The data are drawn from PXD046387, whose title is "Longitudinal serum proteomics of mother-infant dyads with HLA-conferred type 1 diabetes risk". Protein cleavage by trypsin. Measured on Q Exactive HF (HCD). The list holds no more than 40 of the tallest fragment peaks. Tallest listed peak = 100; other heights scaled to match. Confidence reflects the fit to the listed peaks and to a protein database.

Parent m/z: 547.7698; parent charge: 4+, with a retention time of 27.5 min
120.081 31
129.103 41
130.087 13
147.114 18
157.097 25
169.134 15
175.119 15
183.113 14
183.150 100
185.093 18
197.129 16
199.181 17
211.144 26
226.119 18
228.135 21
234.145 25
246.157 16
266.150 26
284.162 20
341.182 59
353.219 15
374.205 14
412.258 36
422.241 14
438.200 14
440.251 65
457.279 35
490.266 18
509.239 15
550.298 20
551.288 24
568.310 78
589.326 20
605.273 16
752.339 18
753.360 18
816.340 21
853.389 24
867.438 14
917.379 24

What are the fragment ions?
y1 147.114
y2 234.145
y4 438.200
y5 509.239
y7 816.340
y8 917.379
b2 185.093
b3 284.162
b4 341.182
b5 440.251
b6 568.310
y1-H2O 129.103
y1-NH3 130.087
y4-CH4SO 374.205
y6-CH4SO 605.273
y7-CH4SO 752.339
y8-CH4SO 853.389
b3-H2O 266.150
b5-H2O 422.241
b6-H2O 550.298
b6-NH3 551.288
a2 157.097
a5 412.258
internal PV-CO 169.134
internal PI-CO 183.150
internal PV 197.129
internal PI 211.144
internal QP 226.119
internal VQ 228.135
internal PVGV 353.219
imm(F) 120.081

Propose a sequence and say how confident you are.
1) SPVGVQPILNEHTFC[+57.0215]AGM[+15.9949]SK (confidence 0.98)